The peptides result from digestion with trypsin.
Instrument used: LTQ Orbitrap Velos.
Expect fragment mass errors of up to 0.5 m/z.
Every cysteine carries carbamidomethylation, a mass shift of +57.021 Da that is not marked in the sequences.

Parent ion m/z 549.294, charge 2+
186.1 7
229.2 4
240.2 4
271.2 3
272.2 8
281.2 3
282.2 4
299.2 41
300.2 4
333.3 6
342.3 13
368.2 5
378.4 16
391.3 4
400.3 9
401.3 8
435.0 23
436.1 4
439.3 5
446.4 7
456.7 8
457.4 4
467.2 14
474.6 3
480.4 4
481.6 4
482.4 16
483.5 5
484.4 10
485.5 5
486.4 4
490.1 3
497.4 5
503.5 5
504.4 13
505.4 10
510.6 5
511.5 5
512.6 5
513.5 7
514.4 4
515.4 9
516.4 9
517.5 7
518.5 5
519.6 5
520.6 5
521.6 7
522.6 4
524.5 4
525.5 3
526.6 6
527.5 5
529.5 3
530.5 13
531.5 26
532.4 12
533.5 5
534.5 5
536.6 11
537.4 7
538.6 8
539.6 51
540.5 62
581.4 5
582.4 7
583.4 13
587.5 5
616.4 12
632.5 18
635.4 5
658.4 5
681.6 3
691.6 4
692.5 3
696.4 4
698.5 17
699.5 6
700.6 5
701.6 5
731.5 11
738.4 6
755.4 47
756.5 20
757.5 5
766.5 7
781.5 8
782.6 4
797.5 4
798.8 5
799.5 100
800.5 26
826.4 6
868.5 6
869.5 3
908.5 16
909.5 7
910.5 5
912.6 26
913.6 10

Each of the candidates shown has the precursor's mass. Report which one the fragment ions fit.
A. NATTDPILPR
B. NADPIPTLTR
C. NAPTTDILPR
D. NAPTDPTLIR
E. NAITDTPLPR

(E)
Matched b and y ion counts: 6 for A, 8 for B, 6 for C, 5 for D and 13 for E.

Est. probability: 90%
Peak labels: 186.1 is b2 | 271.2 is a3 | 272.2 is y2 | 281.2 is b3-H2O | 282.2 is b3-NH3 | 299.2 is b3 | 400.3 is b4 | 482.4 is y4 | 483.5 is y4 isotope | 497.4 is b5-H2O | 515.4 is b5 | 540.5 is precursor-H2O 2+ | 583.4 is y5 | 616.4 is b6 | 696.4 is b7-NH3 | 698.5 is y6 | 699.5 is y6 isotope | 781.5 is y7-H2O | 799.5 is y7 | 800.5 is y7 isotope | 826.4 is b8 | 912.6 is y8 | 913.6 is y8 isotope